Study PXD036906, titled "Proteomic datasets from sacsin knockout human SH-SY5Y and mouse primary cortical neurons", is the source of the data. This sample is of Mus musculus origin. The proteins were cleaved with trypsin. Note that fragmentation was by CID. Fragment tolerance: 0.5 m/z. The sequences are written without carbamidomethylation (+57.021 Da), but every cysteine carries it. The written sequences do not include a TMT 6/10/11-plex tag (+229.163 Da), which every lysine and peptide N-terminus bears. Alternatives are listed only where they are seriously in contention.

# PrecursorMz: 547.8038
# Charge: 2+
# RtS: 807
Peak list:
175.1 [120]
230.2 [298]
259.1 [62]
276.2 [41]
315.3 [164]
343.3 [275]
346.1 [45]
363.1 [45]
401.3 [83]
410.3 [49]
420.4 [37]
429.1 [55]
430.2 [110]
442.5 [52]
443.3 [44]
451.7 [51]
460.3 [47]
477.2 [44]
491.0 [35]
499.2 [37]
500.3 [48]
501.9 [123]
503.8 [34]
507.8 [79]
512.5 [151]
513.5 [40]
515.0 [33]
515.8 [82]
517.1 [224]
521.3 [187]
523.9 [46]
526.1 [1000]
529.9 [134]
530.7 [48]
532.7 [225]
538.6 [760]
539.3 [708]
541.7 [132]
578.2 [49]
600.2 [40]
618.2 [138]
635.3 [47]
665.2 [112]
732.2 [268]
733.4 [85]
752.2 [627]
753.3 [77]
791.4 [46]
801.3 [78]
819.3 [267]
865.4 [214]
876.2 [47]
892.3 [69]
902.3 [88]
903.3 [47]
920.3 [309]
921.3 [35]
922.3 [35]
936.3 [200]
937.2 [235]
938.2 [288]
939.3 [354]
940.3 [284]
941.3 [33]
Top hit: LSSTNSTR, near certain
Theoretical neutral mass: 1093.5930 Da; Precursor error: +0.0 ppm; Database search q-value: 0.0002; Taxon: Mus musculus; Precursor neutral mass: 1093.593 Da
Labelled peaks:
  175.1 y_1
  315.3 a_1
  343.3 b_1
  363.1 y_3
  430.2 b_2
  477.2 y_4
  499.2 b_3-H2O
  517.1 b_3
  538.6 precursor-H2O²⁺
  578.2 y_5
  600.2 b_4-H2O
  618.2 b_4
  665.2 y_6
  732.2 b_5
  733.4 b_5 M+1
  752.2 y_7
  753.3 y_7 M+1
  801.3 b_6-H2O
  819.3 b_6
  892.3 a_7
  902.3 b_7-H2O
  920.3 b_7
  921.3 b_7 M+1